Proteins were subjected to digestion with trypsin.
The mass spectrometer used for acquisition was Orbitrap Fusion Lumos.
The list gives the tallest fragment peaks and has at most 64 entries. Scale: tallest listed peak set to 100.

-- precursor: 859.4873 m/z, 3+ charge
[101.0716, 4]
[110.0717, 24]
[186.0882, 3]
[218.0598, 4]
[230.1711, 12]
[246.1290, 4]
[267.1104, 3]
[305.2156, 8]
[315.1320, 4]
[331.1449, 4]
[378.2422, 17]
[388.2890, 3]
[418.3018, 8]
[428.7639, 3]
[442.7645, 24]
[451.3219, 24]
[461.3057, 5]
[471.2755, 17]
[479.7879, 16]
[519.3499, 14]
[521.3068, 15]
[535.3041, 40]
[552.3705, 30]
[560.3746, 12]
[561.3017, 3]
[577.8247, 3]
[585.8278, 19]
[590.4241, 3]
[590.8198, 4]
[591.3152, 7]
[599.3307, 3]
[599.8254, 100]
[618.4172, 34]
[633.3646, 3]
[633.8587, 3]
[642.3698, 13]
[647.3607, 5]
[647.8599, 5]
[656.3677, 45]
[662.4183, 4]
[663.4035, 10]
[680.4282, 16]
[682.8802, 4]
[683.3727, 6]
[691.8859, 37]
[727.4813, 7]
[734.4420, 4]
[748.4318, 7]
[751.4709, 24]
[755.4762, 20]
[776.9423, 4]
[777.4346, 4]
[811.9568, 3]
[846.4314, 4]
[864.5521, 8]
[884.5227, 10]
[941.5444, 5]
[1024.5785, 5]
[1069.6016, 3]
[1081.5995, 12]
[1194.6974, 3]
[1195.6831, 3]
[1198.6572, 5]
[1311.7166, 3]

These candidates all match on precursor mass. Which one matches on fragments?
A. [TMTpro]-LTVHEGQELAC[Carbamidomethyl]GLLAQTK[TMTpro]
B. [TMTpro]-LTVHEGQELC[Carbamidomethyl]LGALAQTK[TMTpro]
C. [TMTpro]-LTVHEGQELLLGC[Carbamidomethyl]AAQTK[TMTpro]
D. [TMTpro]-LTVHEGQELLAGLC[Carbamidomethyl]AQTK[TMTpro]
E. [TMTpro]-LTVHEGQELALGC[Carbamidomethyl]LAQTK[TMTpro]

E, sequence [TMTpro]-LTVHEGQELALGC[Carbamidomethyl]LAQTK[TMTpro]. Matched fragment ions of the b and y series: 23 for A, 21 for B, 20 for C, 24 for D and 27 for E.

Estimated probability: 99%
Peak identities:
b8²⁺ 599.8254
b9²⁺ 656.3677
b7²⁺ 535.3041
b10²⁺ 691.8859
b3 618.4172
y2 552.3705
H immonium 110.0717
y1 451.3219
y4 751.4709
b5²⁺ 442.7645
b4 755.4762
b6²⁺ 471.2755
b4²⁺ 378.2422
y3 680.4282
b2 519.3499
y7 1081.5995
b5 884.5227
y3-NH3 663.4035
y5 864.5521
b1 418.3018
cleaved tag 305.2156
b8-NH3²⁺ 591.3152
b11²⁺ 748.4318
a4 727.4813
b10-NH3²⁺ 683.3727
b9-NH3²⁺ 647.8599
b8 1198.6572
b6 941.5444
y6 1024.5785
b9-H2O²⁺ 647.3607
int(EGQ) 315.1320
y4-NH3 734.4420
b12²⁺ 776.9423
y3-H2O 662.4183
int(LGC[Carbamidomethyl]) 331.1449
Q immonium 101.0716
b10-H2O²⁺ 682.8802
int(GC[Carbamidomethyl]) 218.0598
b8-H2O²⁺ 590.8198
b7 1069.6016
a3 590.4241
y8 1194.6974
y9²⁺ 633.3646
int(GQ) 186.0882
int(HE) 267.1104
b9 1311.7166